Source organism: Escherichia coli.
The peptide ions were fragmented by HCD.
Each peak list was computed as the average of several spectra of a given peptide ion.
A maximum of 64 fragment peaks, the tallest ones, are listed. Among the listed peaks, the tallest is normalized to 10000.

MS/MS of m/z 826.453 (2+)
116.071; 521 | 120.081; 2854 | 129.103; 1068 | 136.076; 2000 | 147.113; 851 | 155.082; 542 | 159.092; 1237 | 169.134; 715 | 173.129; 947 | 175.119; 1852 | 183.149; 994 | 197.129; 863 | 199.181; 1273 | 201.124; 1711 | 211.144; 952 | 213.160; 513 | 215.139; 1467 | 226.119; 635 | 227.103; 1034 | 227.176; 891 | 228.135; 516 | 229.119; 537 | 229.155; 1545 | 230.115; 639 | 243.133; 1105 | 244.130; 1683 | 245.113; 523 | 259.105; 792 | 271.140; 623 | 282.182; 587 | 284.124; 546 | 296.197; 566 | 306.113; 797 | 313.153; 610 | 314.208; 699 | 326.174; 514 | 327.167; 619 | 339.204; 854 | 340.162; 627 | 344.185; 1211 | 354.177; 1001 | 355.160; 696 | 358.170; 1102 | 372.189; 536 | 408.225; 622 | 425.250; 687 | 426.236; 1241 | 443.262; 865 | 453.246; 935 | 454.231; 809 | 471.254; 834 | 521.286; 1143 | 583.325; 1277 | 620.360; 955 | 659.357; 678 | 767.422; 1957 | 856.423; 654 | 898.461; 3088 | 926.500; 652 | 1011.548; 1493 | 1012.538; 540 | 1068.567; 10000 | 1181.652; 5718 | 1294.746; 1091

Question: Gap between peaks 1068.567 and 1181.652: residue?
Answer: Spacing 113.085 -> leucine or isoleucine (L/I), residue mass 113.084.

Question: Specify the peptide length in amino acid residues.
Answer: 16 residues long.

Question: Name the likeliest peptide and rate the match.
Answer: VGNSLIGLMFVGFAAR - 0.99

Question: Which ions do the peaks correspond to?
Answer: 175.119 -> y1, 521.286 -> y5, 767.422 -> y7, 898.461 -> y8, 1011.548 -> y9, 1068.567 -> y10, 1181.652 -> y11, 1294.746 -> y12, 271.140 -> b3, 358.170 -> b4, 471.254 -> b5, 340.162 -> b4-H2O, 453.246 -> b5-H2O, 454.231 -> b5-NH3, 129.103 -> a2, 443.262 -> a5, 173.129 -> SL-CO internal, 199.181 -> LI-CO internal, 201.124 -> SL internal, 227.176 -> LI internal, 259.105 -> GNS internal, 296.197 -> SLI-H2O internal, 314.208 -> SLI internal, 372.189 -> GNSL internal, 120.081 -> imm(F), 1012.538 -> y9 isotope

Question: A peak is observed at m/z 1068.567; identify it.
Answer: m/z 1068.567 corresponds to y10, i.e. the last 10 residues (GLMFVGFAAR), charge 1+.

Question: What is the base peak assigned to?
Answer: The peak at m/z 1068.567 belongs to y10, i.e. the last 10 residues (GLMFVGFAAR), charge 1+.

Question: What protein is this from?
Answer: Leucine efflux protein (leuE, P76249), residues 191 to 206.

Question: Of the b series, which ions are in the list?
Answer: b3, b4 and b5.